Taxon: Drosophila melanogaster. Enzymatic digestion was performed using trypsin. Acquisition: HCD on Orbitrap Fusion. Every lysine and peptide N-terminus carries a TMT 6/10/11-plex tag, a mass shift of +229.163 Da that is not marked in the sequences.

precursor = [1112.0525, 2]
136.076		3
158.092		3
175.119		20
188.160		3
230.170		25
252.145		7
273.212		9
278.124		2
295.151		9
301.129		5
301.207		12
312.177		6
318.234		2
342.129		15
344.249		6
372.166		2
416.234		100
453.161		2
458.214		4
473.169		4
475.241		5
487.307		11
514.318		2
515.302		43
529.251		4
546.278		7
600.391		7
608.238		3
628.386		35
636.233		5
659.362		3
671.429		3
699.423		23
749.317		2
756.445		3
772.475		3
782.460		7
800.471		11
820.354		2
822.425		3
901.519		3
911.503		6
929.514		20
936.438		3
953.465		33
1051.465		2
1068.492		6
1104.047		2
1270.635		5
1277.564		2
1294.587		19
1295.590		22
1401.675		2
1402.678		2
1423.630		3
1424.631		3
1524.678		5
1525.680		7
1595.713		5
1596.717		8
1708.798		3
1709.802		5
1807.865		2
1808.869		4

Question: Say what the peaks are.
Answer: imm Y at 136.076, y1-NH3 at 158.092, y1 at 175.119, whole tag at 230.170, a1 at 273.212, y2-NH3 at 295.151, int. YH at 301.129, b1 at 301.207, y2 at 312.177, int. PED at 342.129, int. AYH at 372.166, b2 at 416.234, y3-NH3 at 458.214, int. PEDM at 473.169, y3 at 475.241, a3 at 487.307, b3 at 515.302, y4-NH3 at 529.251, y4 at 546.278, a4 at 600.391, b4 at 628.386, int. PEDMY at 636.233, y5 at 659.362, a5 at 671.429, b5 at 699.423, int. PEDMYI at 749.317, a6 at 772.475, b6-H2O at 782.460, b6 at 800.471, y6 at 822.425, a7 at 901.519, b7-H2O at 911.503, b7 at 929.514, y7-NH3 at 936.438, y7 at 953.465, y8-NH3 at 1051.465, y8 at 1068.492, b10 at 1270.635, y10-NH3 at 1277.564, y10 at 1294.587, y10 13C at 1295.590, b11 at 1401.675, b11 13C at 1402.678, y11 at 1423.630, y11 13C at 1424.631, y12 at 1524.678, y12 13C at 1525.680, y13 at 1595.713, y13 13C at 1596.717, y14 at 1708.798, y14 13C at 1709.802, y15 at 1807.865, y15 13C at 1808.869

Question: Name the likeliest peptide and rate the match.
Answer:
* ADVLATEPEDMYIAYHR: 0.99

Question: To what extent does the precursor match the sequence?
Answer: The m/z calculates to 1112.0513, so the error is +1.1 ppm.

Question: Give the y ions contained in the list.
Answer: y1, y2, y3, y4, y5, y6, y7, y8, y10, y11, y12, y13, y14 and y15.